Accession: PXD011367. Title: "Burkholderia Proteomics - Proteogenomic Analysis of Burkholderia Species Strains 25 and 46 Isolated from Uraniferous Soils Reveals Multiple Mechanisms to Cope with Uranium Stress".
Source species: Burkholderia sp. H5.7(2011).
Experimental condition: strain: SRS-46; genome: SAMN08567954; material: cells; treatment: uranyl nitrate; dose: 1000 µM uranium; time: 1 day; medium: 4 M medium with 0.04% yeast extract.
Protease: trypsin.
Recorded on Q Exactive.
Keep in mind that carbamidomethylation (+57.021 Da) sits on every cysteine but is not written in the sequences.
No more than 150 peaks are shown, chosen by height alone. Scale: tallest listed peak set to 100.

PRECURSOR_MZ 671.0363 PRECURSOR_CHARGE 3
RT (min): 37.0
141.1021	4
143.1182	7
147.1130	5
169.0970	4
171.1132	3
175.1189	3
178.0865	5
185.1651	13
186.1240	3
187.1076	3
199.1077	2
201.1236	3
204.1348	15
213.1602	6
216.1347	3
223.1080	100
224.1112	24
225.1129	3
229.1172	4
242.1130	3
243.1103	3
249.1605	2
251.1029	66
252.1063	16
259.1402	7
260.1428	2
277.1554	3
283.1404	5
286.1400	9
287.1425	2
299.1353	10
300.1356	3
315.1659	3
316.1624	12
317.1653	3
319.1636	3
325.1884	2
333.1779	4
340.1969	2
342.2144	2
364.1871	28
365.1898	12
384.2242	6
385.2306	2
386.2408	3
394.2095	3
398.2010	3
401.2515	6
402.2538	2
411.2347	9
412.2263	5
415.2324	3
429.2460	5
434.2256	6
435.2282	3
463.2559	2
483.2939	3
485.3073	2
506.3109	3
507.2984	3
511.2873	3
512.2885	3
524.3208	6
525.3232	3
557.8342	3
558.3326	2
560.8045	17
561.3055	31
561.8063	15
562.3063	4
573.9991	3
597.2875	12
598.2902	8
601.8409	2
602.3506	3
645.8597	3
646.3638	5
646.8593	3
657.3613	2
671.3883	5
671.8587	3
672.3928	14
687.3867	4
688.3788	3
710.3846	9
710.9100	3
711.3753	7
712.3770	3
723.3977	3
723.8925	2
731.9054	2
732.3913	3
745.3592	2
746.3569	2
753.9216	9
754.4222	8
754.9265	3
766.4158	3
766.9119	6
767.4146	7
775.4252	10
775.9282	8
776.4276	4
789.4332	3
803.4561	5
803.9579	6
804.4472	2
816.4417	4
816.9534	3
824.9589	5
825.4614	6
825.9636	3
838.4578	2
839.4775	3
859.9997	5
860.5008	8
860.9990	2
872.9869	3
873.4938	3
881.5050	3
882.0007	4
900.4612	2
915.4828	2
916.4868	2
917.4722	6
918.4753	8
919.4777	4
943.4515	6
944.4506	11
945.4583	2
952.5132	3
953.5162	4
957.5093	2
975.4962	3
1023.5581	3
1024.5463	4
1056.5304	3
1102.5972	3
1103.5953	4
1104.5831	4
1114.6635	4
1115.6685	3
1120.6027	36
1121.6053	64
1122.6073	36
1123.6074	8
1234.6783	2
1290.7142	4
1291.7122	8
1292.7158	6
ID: SYLVSK[+43.0058]GIPANKIYTEGK
P(correct): 0.90
Formula: C91H147N23O28; Calculated monoisotopic mass: 2010.0786 Da; Precursor mass error: +4.2 ppm; Explained intensity: 47%; Cleavages seen: 12 of 17
Ions assigned: 141.1021 int. PA-CO; 143.1182 int. GI-CO; 147.1130 y(1); 169.0970 int. PA; 171.1132 int. GI; 185.1651 int. LV-CO; 186.1240 y(2)-H2O; 187.1076 y(2)-NH3; 204.1348 y(2); 213.1602 int. LV; 223.1080 a(2); 224.1112 a(2) iso1; 225.1129 a(2) iso2; 249.1605 int. YL-CO; 251.1029 b(2); 252.1063 b(2) iso1; 259.1402 int. SK[+43.0058]; 260.1428 int. SK[+43.0058] iso1; 277.1554 int. YL; 283.1404 int. PAN; 315.1659 y(3)-H2O; 316.1624 int. SK[+43.0058]G; 317.1653 int. SK[+43.0058]G iso1; 333.1779 y(3); 342.2144 int. K[+43.0058]GI; 364.1871 b(3); 365.1898 b(3) iso1; 411.2347 int. PANK; 415.2324 int. VSK[+43.0058]G; 429.2460 int. SK[+43.0058]GI; 434.2256 y(4); 435.2282 y(4) iso1; 463.2559 b(4); 524.3208 int. PANKI; 525.3232 int. PANKI iso1; 560.8045 y(10)++; 597.2875 y(5); 598.2902 y(5) iso1; 645.8597 y(12)++; 687.3867 int. PANKIY; 766.4158 y(14)-NH3++; 789.4332 b(14)++; 952.5132 y(8); 1023.5581 y(9); 1102.5972 y(10)-H2O; 1120.6027 y(10); 1290.7142 y(12)